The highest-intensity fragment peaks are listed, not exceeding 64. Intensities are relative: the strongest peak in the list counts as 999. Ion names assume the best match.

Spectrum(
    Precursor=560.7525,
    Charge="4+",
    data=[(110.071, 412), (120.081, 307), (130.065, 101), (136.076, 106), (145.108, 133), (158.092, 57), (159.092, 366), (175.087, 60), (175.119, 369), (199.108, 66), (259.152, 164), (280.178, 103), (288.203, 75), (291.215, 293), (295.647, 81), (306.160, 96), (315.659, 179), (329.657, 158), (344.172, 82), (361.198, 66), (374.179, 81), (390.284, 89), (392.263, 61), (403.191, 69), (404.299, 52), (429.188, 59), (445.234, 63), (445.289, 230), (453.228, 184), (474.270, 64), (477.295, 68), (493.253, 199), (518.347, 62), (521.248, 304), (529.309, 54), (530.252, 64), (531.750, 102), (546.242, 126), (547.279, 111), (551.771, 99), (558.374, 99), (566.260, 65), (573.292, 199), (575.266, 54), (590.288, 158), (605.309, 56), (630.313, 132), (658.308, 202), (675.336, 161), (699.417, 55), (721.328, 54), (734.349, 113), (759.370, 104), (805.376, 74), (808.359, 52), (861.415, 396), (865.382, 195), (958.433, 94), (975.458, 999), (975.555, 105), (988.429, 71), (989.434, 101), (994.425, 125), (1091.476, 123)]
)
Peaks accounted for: 175.119 is y1; 306.160 is y2; 453.228 is y3; 590.288 is y4; 295.647 is y4^2+; 721.328 is y5; 808.359 is y6; 865.382 is y7; 994.425 is y8; 1091.476 is y9; 546.242 is y9^2+; 374.179 is b2; 521.248 is b3; 658.308 is b4; 329.657 is b4^2+; 805.376 is b5; 403.191 is b5^2+; 531.750 is b7^2+; 575.266 is b8^2+; 158.092 is y1-NH3; 566.260 is b8-H2O^2+; 493.253 is a3; 630.313 is a4; 110.071 is Imm-H; 120.081 is Imm-F; 159.092 is Imm-W; 145.108 is tag ion
Rank 1: (itraq4)-DNFHFWASPEGSMHFMR
Est. probability: 0.99
Molecular formula: C99[13C]3H138N27[15N]O26S2
Monoisotopic mass: 2238.9849 Da
Share of listed intensity explained: 46%
Source protein: Calicin (Ccin, Q8CDE2)
Residues: 158-174
Organism: Mus musculus
Measured neutral mass: 2238.981 Da
Order not shown by the fragments: D1-N2, W6-A7

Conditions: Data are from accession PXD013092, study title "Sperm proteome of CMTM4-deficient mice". organism=Mus musculus. Sample details: material: sperm; itraq mix: Cmtm4 knockout and wild type. Peptides were generated by digestion with trypsin. Mass spectrometer: Q Exactive.